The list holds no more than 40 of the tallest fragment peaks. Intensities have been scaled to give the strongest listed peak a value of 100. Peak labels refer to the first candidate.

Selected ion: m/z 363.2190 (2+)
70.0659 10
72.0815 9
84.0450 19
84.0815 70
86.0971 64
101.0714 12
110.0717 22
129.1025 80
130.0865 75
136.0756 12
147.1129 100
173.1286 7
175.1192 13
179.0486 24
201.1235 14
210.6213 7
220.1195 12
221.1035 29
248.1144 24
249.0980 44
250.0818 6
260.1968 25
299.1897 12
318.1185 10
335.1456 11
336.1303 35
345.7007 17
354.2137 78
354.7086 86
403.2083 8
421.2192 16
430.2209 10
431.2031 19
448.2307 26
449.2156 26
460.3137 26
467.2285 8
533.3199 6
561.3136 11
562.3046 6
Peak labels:
- y1 +K, 147.1129
- y2 +I, 260.1968
- y4 +SL, 460.3137
- y5(2+) +H, 299.1897
- y1-H2O, 129.1025
- y1-NH3, 130.0865
- b3-H2O, 248.1144
- b4-H2O, 335.1456
- b5-H2O, 448.2307
- b6-H2O, 561.3136
- a2, 101.0714
- precursor-H2O(2+), 354.2137
- precursor-NH3(2+), 354.7086
- int. SL-CO, 173.1286
- int. SL, 201.1235
- immonium K-NH3, 84.0815
- immonium L/I, 86.0971
- immonium H, 110.0717
Likeliest peptide: AGHSLIK, 98%
Chemical formula: C32H56N10O9; Bonds covered: 4 of 6; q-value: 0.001; Organism: Mus musculus; Measured neutral mass: 724.423 Da

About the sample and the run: The analysed material came from Mus musculus. Lysis in 100 mM sodium carbonate; 20,000 g pellet as membrane fraction solubilised in RIPA; FASP digestion with trypsin/LysC; nano-LC C18 EASY-Spray column on Q Exactive, label-free (LFQ). Sample conditions: strain: EMT6; tumor type: breast cancer; extract: membrane-enriched fraction. Digestion of the proteins employed trypsin. Acquisition details: instrument Q Exactive, fragmentation HCD.